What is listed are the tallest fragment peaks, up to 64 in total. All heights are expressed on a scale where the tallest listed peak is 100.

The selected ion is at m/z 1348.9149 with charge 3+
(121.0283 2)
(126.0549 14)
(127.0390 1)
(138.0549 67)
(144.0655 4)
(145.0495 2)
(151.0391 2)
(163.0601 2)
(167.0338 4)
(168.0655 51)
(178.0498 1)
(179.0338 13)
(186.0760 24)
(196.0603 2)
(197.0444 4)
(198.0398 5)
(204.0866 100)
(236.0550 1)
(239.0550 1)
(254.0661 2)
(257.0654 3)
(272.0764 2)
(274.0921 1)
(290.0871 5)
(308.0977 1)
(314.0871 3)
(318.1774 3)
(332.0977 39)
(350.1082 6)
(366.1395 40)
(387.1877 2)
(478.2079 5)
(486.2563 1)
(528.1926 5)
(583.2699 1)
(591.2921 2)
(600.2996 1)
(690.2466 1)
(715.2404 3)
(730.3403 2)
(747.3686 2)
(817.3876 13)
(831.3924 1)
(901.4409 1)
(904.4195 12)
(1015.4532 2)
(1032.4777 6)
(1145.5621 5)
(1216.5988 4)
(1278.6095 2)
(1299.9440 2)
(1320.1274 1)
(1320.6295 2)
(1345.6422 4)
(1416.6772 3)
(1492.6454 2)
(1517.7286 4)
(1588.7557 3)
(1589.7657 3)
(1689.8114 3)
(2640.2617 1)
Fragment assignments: none
Possible sequences: none found
Measured neutral mass: 4043.723 Da

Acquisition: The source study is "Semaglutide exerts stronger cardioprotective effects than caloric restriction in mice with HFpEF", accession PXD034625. Taxonomy: Mus musculus. Sample details: material: blood plasma. The proteins were cleaved with trypsin. Precursors were fragmented using HCD.